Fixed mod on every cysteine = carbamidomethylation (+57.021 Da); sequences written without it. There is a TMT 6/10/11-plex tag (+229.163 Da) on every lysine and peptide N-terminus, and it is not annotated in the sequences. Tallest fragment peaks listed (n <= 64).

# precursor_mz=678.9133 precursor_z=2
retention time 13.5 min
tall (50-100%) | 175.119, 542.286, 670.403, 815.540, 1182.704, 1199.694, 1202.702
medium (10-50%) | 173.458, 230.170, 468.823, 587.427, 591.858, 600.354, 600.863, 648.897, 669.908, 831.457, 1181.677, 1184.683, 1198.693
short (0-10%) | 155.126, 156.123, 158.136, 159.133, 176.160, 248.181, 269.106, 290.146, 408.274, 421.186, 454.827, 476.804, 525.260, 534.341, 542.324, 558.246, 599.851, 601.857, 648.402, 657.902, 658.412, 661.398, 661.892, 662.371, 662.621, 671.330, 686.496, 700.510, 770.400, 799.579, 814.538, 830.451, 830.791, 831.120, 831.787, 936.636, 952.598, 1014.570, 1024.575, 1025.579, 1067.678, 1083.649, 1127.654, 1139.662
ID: LKDHMVR - 0.70; or KVLHMDR - 0.15
More than one sequence is compatible with the scan.
Measured neutral mass: 1355.812 Da
Fragment annotation (first sequence): 175.119 = y1, 230.170 = intact tag, 269.106 = internal-HM, 476.804 = b4 2+, 525.260 = y4-NH3, 542.286 = y4, 542.324 = b5 2+, 591.858 = b6 2+, 669.908 = parent-H2O 2+, 670.403 = parent-NH3 2+, 700.510 = b2, 815.540 = b3, 952.598 = b4, 1014.570 = y6, 1083.649 = b5, 1182.704 = b6

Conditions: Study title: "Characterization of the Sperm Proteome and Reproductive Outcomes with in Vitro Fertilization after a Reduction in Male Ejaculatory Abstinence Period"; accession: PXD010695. Sample species: Homo sapiens. Conditions of this sample: material: sperm from semen; clinical group: normal. Proteolysis: trypsin. MS/MS on Orbitrap Fusion, fragmentation by HCD.